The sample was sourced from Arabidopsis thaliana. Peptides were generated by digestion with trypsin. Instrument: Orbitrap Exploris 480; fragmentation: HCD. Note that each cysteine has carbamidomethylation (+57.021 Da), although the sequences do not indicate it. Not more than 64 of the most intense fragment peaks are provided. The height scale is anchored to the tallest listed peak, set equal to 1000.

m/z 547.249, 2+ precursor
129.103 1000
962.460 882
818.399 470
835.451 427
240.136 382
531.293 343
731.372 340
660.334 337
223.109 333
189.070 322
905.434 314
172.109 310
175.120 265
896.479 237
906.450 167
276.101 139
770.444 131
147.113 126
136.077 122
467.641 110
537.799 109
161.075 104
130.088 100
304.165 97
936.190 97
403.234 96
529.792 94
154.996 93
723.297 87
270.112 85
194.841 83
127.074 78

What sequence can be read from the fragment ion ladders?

Since the precursor at m/z 547.249 has charge 2+, its neutral mass is 1092.483 Da.

Reading the y ions from the C-terminus, with water plus a proton (19.018) as the start:
y1 175.120: +156.102 = R
y2 304.165: +129.045 = E
y3 403.234: +99.069 = V
y4 531.293: +128.059 = Q
y5 660.334: +129.041 = E
y6 731.372: +71.038 = A
y7 818.399: +87.027 = S
y8 905.434: +87.035 = S
y9 962.460: +57.026 = G
Subtracting the last y ion from MH+: 131.03 = M

Take a proton (1.007) as the start and read the b series from the N-terminus:
b2 189.070: +188.063 = a gap (could be G + M, or S + T, in either order)
b3 276.101: +87.031 = S

The matching sequence is MGSSAEQVER, which has a calculated mass of 1092.487 Da.

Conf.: 0.99
Ion assignments: 175.120 -> y1, 304.165 -> y2, 403.234 -> y3, 531.293 -> y4, 660.334 -> y5, 731.372 -> y6, 818.399 -> y7, 905.434 -> y8, 962.460 -> y9, 189.070 -> b2, 276.101 -> b3, 161.075 -> a2